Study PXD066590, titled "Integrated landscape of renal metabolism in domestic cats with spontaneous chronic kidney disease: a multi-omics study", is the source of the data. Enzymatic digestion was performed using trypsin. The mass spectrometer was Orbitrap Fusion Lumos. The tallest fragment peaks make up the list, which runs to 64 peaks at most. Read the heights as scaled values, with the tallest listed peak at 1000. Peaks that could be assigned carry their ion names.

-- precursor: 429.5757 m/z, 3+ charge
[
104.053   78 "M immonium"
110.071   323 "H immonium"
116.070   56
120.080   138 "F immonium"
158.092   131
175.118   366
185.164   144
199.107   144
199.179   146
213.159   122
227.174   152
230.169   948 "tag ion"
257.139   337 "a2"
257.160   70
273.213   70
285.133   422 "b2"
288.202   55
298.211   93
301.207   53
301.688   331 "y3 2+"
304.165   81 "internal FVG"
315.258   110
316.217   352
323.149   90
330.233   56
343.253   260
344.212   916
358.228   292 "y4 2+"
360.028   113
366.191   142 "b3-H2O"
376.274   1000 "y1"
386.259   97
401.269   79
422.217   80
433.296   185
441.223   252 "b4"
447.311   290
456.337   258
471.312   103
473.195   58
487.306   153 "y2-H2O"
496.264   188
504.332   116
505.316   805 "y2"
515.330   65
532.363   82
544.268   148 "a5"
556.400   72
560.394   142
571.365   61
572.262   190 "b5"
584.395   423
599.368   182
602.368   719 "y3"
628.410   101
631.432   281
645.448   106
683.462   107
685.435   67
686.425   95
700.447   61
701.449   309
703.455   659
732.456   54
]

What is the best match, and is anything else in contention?
HFVGMLPEK[TMT6plex]
Chance of being right: 99%

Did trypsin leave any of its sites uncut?
It has none.